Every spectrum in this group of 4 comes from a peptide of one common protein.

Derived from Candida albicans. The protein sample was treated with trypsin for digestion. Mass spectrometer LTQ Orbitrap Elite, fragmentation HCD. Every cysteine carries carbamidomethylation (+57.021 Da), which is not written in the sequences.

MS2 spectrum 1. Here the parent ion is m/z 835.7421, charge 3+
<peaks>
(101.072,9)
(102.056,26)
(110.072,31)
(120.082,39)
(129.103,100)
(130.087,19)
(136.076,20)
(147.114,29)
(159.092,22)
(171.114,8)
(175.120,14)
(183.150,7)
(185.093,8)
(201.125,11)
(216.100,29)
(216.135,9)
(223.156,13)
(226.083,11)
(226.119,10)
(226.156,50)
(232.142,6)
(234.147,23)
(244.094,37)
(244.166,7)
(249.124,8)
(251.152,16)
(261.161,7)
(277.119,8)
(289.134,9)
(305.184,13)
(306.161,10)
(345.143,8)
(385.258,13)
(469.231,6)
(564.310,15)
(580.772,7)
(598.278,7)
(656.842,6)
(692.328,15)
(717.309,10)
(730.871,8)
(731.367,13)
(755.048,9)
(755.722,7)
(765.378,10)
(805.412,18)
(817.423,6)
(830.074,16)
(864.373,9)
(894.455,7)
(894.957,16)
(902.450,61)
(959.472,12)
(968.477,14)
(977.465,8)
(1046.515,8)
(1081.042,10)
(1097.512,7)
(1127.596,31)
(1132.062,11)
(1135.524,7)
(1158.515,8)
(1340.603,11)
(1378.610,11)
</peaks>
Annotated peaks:
y(1) +K: 147.114
y(2) +S: 234.147
y(3) +A: 305.184
y(8): 902.450
y(10) +PK: 1127.596
y(10)++: 564.310
y(16)++: 894.957
y(17)++ +E: 959.472
y(19)++ +DK: 1081.042
b(2) +NE: 244.094
b(3) +T: 345.143
b(6) +DKE: 717.309
b(7) +F: 864.373
b(8) +L: 977.465
b(12): 1378.610
y(1)-H2O: 129.103
y(1)-NH3: 130.087
y(2)-H2O: 216.135
b(2)-H2O: 226.083
b(10)-H2O++: 580.772
a(2): 216.100
precursor-NH3+++: 830.074
int LS: 201.125
int PK: 226.156
int EF-CO: 249.124
int FL: 261.161
int EF: 277.119
int PIEE: 469.231
int PIEEE: 598.278
immonium E: 102.056
immonium F: 120.082
Match: NETDKEFLSNAEPKPIEEEASK - near certain

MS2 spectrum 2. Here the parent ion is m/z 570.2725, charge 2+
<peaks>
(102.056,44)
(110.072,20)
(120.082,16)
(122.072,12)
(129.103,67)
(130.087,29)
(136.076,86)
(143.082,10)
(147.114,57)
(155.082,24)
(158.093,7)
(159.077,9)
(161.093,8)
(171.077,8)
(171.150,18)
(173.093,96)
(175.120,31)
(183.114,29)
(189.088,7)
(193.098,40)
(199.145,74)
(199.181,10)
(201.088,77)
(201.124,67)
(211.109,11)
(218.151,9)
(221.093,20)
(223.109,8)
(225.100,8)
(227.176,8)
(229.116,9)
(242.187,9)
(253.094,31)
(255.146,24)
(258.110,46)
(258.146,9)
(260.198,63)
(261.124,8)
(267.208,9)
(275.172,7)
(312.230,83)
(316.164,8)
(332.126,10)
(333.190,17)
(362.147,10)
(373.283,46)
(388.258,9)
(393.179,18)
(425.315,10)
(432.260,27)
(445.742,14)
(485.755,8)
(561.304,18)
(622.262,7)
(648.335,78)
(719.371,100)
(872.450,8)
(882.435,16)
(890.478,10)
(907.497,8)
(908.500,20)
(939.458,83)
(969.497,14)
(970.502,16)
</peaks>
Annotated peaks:
y(1) +R: 175.120
y(3) +SA: 333.190
y(4) +V: 432.260
y(5) +E: 561.304
y(6) +S: 648.335
y(7) +A: 719.371
y(8) +Y: 882.435
y(9) +G: 939.458
b(2) +AE: 201.088
b(3) +G: 258.110
y(1)-NH3: 158.093
y(3)-NH3: 316.164
a(2): 173.093
int VSA: 258.146
immonium E: 102.056
immonium Y: 136.076
Match: AEGYASEVSAR - near certain

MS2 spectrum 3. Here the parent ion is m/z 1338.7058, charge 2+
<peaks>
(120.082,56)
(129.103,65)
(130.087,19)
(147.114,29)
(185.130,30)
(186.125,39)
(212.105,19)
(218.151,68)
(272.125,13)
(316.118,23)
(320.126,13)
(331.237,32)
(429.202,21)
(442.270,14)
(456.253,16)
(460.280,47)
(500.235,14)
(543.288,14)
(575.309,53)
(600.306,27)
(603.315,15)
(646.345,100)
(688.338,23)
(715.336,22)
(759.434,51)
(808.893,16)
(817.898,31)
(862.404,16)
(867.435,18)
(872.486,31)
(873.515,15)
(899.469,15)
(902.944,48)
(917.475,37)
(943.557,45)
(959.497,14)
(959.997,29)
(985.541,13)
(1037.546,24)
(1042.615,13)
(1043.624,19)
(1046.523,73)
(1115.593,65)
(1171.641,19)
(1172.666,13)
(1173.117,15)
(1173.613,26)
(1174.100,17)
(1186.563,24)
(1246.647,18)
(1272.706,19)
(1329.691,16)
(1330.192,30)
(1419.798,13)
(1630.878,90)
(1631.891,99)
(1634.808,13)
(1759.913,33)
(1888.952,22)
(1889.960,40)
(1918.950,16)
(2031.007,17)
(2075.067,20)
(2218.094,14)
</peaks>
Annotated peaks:
y(1) +K: 147.114
y(2) +A: 218.151
y(3) +I: 331.237
y(4) +E: 460.280
y(5) +D: 575.309
y(6) +A: 646.345
y(7) +I: 759.434
y(9) +AL: 943.557
y(10) +V: 1042.615
y(11) +E: 1171.641
y(12) +T: 1272.706
y(13) +F: 1419.798
y(15) +PN: 1630.878
y(16) +E: 1759.913
y(17) +E: 1888.952
y(19)++ +GK: 1037.546
y(21)++ +GV: 1115.593
y(22)++ +N[Deamidated]: 1173.117
y(23)++ +F: 1246.647
b(2) +LA: 185.130
b(6): 603.315
b(9) +GKE: 917.475
b(10) +E: 1046.523
b(15): 1634.808
b(15)++: 817.898
b(16)++ +V: 867.435
b(17)++ +A: 902.944
b(18)++ +L: 959.497
b(19) +I: 2031.007
y(1)-H2O: 129.103
y(1)-NH3: 130.087
y(4)-H2O: 442.270
b(9)-H2O: 899.469
b(15)-H2O++: 808.893
precursor-H2O++: 1329.691
precursor-NH3++: 1330.192
int GK: 186.125
int PN: 212.105
int N[Deamidated]GV: 272.125
int ADE: 316.118
int FN[Deamidated]G: 320.126
int IADE: 429.202
int PNFTEV: 688.338
immonium F: 120.082
b(18)++ 13C: 959.997
y(22)++ 13C: 1173.613
y(15) 13C: 1631.891
y(17) 13C: 1889.960
Match: LAFN[Deamidated]GVGKEEPNFTEVALIADEIAK - near certain

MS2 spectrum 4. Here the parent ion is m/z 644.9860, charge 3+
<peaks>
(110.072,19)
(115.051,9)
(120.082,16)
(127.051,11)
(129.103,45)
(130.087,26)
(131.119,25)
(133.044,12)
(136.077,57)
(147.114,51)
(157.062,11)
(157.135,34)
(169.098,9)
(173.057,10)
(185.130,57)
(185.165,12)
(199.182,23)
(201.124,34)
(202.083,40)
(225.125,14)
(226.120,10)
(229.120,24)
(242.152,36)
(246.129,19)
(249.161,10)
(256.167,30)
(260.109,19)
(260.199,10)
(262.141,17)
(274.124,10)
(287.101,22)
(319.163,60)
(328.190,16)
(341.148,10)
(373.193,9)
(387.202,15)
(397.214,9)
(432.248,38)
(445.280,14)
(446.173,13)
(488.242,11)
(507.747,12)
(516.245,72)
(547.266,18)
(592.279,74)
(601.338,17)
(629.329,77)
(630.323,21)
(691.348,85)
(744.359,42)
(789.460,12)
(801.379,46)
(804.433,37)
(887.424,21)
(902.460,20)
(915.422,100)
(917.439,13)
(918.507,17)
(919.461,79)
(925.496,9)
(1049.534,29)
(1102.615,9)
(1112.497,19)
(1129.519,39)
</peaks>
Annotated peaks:
y(1) +K: 147.114
y(2) +D: 262.141
y(3) +G: 319.163
y(4) +I: 432.248
y(5) +C: 592.279
y(6) +V: 691.348
y(7) +I: 804.433
y(8) +D: 919.461
b(3) +RTE: 387.202
b(4) +E: 516.245
b(5) +L: 629.329
b(6) +N[Deamidated]: 744.359
b(7) +G: 801.379
b(8) +N: 915.422
b(9)++ +V: 507.747
b(10) +D: 1129.519
y(1)-H2O: 129.103
y(1)-NH3: 130.087
b(10)-NH3: 1112.497
a(5): 601.338
a(8): 887.424
int N[Deamidated]G: 173.057
int LN[Deamidated]-CO: 201.124
int LN[Deamidated]: 229.120
int CI-CO: 246.129
int VC: 260.109
int CI: 274.124
int N[Deamidated]GN: 287.101
int VDI: 328.190
int IVC: 373.193
int CIGD: 446.173
immonium C(cam): 133.044
Match: RTEELN[Deamidated]GNVDIVCIGDK - near certain

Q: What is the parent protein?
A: ATP synthase subunit gamma (ATP3, A0A1D8PRY3).

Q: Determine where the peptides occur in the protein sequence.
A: NETDKEFLSNAEPKPIEEEASK (65-86), RTEELNGNVDIVCIGDK (117-133), LAFNGVGKEEPNFTEVALIADEIAK (148-172), AEGYASEVSAR (239-249).

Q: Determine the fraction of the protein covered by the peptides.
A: 75 out of 294 residues (26%).